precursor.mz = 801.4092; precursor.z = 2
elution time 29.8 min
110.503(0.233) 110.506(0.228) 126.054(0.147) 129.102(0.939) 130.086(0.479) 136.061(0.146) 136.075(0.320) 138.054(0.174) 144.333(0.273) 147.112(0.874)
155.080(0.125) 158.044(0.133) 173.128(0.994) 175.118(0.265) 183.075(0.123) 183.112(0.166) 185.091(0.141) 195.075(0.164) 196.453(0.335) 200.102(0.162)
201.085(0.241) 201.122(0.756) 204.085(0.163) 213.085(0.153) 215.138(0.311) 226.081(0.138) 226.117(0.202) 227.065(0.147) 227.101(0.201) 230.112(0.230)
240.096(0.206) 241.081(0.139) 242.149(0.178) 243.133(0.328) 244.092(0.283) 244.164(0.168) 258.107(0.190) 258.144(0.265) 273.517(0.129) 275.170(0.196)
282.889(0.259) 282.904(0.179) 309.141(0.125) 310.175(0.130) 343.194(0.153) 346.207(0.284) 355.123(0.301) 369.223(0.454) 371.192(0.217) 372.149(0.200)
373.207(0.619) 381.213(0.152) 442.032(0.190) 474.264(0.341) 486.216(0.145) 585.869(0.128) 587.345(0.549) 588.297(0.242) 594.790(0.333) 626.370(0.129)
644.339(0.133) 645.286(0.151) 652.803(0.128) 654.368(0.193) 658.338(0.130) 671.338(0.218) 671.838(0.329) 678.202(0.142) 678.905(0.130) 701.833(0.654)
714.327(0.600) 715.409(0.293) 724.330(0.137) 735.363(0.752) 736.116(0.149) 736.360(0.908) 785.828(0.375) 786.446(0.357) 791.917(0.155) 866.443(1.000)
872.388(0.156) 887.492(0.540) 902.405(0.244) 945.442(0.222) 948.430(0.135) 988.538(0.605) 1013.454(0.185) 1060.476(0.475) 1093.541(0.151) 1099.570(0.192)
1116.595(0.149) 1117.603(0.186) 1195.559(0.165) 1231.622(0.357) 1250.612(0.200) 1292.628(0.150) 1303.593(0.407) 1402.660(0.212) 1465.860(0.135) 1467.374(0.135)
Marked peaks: y(1) at 147.112; y(2) at 275.170; y(3) at 346.207; y(4) at 474.264; y(5) at 587.345; y(6) at 715.409; y(7) at 786.446; y(8) at 887.492; y(9) at 988.538; y(10) at 1116.595; y(11) at 1231.622; b(2) at 243.133; b(3) at 371.192; b(4) at 486.216; y(1)-H2O at 129.102; y(1)-NH3 at 130.086; y(2)-NH3 at 258.144; y(10)-NH3 at 1099.570; y(12)-H2O²⁺ at 671.338; a(2) at 215.138; a(3) at 343.194; internal QDQ at 372.149; y(12)-H2O²⁺ iso1 at 671.838; y(10) iso1 at 1117.603
Best candidate: LEQDQTTAQLQAQK
How sure: very strong
Modified residues: none
Molecular formula: C66H112N20O26
Monoisotopic mass: 1600.8057 Da
Protein match: Dystonin (DST, A0A671WQE1)
Location: 4545-4558
Protein's organism: Sparus aurata
Precursor neutral mass: 1600.804 Da
Stretches of unproven order: L1-E2

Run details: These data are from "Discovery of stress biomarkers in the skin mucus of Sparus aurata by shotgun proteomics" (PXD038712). Sample from Sparus aurata. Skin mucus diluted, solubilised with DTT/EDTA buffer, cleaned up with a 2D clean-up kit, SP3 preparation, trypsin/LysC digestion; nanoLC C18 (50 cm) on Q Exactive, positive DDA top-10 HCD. Sample details: material: skin mucus; treatment: hypoxia. The protease here was trypsin. For these measurements the instrument was Q Exactive.